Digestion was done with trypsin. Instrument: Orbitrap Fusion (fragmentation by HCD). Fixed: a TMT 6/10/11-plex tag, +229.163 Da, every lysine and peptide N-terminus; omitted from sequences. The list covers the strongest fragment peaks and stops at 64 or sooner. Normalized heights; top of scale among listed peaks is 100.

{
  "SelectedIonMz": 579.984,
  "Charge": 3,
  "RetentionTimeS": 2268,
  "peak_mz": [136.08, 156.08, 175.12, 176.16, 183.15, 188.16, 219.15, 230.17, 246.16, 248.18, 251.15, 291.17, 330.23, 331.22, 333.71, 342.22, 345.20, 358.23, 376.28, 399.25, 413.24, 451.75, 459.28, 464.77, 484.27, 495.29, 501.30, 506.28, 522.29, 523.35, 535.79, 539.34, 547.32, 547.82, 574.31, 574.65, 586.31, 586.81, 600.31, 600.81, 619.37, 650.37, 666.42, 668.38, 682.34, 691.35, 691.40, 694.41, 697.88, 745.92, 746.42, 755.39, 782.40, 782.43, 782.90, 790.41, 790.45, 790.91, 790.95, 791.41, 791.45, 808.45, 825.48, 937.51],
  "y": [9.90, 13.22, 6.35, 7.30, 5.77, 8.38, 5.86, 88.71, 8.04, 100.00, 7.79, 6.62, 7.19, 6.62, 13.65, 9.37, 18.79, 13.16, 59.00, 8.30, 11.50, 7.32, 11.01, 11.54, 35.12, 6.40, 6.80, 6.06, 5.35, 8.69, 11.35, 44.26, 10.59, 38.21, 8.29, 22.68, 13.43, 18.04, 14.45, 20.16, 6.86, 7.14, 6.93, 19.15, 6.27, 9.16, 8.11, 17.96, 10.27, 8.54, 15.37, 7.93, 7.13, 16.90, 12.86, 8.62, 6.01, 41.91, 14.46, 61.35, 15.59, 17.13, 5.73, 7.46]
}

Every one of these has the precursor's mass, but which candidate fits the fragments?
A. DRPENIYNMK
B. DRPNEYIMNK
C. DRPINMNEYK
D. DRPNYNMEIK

Option C: DRPINMNEYK. Matched b and y ions per candidate: 5 for A, 4 for B, 11 for C and 4 for D.

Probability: 0.99
Assignments: 136.08 -> Imm-Y, 230.17 -> intact tag, 251.15 -> b2++, 291.17 -> b3-NH3++, 345.20 -> b1+, 376.28 -> y1+, 413.24 -> b5++, 484.27 -> b2-NH3+, 501.30 -> b2+, 535.79 -> b7++, 539.34 -> y2+, 574.31 -> precursor-NH3+++, 600.31 -> b8++, 600.81 -> b8++ iso1, 650.37 -> y3-H2O+, 668.38 -> y3+, 694.41 -> b4-NH3+, 782.43 -> y4+, 808.45 -> b5-NH3+, 825.48 -> b5+